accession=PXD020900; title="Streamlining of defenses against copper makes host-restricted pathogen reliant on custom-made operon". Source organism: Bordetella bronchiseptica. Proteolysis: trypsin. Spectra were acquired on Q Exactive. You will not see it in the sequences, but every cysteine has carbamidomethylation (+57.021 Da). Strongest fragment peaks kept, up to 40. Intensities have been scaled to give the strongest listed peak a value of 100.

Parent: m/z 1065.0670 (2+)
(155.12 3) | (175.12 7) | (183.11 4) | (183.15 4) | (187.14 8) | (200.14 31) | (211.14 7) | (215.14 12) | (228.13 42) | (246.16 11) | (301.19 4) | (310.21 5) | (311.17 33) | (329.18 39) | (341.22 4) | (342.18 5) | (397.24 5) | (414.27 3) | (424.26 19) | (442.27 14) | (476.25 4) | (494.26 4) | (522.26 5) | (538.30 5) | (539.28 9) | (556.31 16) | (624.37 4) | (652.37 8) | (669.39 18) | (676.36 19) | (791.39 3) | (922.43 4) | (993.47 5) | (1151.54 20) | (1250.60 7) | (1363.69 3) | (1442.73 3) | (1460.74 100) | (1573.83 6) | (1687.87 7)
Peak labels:
| m/z | ion |
|---|---|
| 175.12 | y1 |
| 246.16 | y2 |
| 476.25 | y4 |
| 676.36 | y6 |
| 791.39 | y7 |
| 922.43 | y8 |
| 993.47 | y9 |
| 1151.54 | y11 |
| 1250.60 | y12 |
| 1363.69 | y13 |
| 1460.74 | y14 |
| 1573.83 | y15 |
| 1687.87 | y16 |
| 228.13 | b2 |
| 329.18 | b3 |
| 442.27 | b4 |
| 556.31 | b5 |
| 669.39 | b6 |
| 1442.73 | y14-H2O |
| 311.17 | b3-H2O |
| 424.26 | b4-H2O |
| 538.30 | b5-H2O |
| 539.28 | b5-NH3 |
| 652.37 | b6-NH3 |
| 200.14 | a2 |
| 301.19 | a3 |
| 414.27 | a4 |
| 183.15 | IP-CO internal |
| 187.14 | IT-CO internal |
| 211.14 | IP internal |
| 215.14 | IT internal |
| 310.21 | PLV internal |
| 341.22 | LNI internal |
| 397.24 | PLVS internal |
Suggested sequence: NITLNIPLVSAAMDTVTEAR (prob. 99%)
Elemental formula: C91H157N25O31S | Precursor error: -0.2 ppm | Explained intensity: 95% | Backbone bonds with an ion: 15 of 19 | Residues whose order the peaks leave open: N1-I2, S10-A11, T15-V16, T17-E18